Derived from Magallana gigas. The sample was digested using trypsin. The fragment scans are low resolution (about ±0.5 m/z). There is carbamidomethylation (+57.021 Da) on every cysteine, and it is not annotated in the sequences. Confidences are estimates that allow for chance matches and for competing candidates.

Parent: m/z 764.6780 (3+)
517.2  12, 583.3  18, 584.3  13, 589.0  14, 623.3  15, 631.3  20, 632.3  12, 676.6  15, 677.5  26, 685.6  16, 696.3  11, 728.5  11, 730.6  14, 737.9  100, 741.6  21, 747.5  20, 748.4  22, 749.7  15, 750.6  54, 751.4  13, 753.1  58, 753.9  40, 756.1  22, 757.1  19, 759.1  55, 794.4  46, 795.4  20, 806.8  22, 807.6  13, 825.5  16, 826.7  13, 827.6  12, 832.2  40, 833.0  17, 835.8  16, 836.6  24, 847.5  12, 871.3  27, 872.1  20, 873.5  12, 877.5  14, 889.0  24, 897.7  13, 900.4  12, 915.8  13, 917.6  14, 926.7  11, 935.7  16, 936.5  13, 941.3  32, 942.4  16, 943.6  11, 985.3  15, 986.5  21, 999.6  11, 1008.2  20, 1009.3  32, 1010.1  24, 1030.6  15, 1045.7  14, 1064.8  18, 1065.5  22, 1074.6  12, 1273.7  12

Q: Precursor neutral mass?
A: Applying (m/z − 1.00728) × 3 yields 2291.012 Da.

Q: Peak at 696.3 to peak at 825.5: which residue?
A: Observed 129.2, residue mass 129.0, matched to glutamate (E).

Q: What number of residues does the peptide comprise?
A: 18 residues.

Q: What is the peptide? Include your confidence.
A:
  QM(ox)FEELERDLCEITGYDK - almost certain, 98%

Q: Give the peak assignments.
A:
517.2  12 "n/a", 583.3  18 "y5", 584.3  13 "n/a", 589.0  14 "n/a", 623.3  15 "n/a", 631.3  20 "n/a", 632.3  12 "n/a", 676.6  15 "n/a", 677.5  26 "n/a", 685.6  16 "y11++", 696.3  11 "y6", 728.5  11 "n/a", 730.6  14 "n/a", 737.9  100 "n/a", 741.6  21 "n/a", 747.5  20 "n/a", 748.4  22 "n/a", 749.7  15 "n/a", 750.6  54 "n/a", 751.4  13 "n/a", 753.1  58 "n/a", 753.9  40 "n/a", 756.1  22 "n/a", 757.1  19 "n/a", 759.1  55 "precursor-H2O+++", 794.4  46 "b6", 795.4  20 "b6 M+1", 806.8  22 "n/a", 807.6  13 "n/a", 825.5  16 "y7", 826.7  13 "n/a", 827.6  12 "n/a", 832.2  40 "n/a", 833.0  17 "n/a", 835.8  16 "n/a", 836.6  24 "n/a", 847.5  12 "n/a", 871.3  27 "n/a", 872.1  20 "n/a", 873.5  12 "n/a", 877.5  14 "n/a", 889.0  24 "n/a", 897.7  13 "n/a", 900.4  12 "n/a", 915.8  13 "n/a", 917.6  14 "n/a", 926.7  11 "n/a", 935.7  16 "y15++", 936.5  13 "n/a", 941.3  32 "n/a", 942.4  16 "n/a", 943.6  11 "n/a", 985.3  15 "y8", 986.5  21 "n/a", 999.6  11 "n/a", 1008.2  20 "n/a", 1009.3  32 "y16++", 1010.1  24 "n/a", 1030.6  15 "n/a", 1045.7  14 "n/a", 1064.8  18 "n/a", 1065.5  22 "n/a", 1074.6  12 "n/a", 1273.7  12 "n/a"

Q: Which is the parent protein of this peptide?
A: Glycine cleavage system P protein (A0A8W8JE63), residues 582 to 599.

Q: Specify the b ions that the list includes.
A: b6.

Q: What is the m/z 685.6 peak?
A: The identity of the m/z 685.6 peak is y11++: the last 11 residues (RDLCEITGYDK), charge 2+.